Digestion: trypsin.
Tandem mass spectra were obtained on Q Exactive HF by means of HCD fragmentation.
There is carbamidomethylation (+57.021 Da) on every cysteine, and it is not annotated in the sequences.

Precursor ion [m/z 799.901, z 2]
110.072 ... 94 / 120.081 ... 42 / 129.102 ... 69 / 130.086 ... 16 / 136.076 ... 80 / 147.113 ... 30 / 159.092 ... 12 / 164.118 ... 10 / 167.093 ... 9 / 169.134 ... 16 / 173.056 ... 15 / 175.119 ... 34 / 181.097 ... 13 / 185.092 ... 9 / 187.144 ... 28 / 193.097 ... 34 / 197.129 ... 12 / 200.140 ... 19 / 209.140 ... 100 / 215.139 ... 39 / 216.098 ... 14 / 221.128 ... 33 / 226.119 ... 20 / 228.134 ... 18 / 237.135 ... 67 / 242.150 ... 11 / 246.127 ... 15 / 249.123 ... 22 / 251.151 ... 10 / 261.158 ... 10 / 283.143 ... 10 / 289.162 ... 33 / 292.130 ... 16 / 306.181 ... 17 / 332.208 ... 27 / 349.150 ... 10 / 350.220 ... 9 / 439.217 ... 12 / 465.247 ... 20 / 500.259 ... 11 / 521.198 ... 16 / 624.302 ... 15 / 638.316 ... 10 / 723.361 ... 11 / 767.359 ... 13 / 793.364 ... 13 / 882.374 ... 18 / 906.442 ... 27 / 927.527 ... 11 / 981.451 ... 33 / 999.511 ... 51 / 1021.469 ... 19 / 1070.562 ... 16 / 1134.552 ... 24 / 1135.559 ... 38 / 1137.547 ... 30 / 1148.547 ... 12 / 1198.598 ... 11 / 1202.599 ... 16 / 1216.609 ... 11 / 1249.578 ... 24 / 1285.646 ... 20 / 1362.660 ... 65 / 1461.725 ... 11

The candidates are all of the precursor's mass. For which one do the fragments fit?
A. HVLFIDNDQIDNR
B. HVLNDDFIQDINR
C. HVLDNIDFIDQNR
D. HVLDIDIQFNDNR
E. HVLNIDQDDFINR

The peptide is HVLDIDIQFNDNR (D). For the b and y ions, the match counts are 7 for A, 8 for B, 9 for C, 12 for D and 8 for E.

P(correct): 99%
Fragment matches: a2 209.140 | imm(H) 110.072 | b2 237.135 | y11 1362.660 | imm(F) 120.081 | y1 175.119 | y2 289.162 | b3-18 332.208 | y7 906.442 | y10 1249.578 | y9 1134.552 | b4 465.247 | y8 1021.469 | y6 793.364 | y12 1461.725 | b3 350.220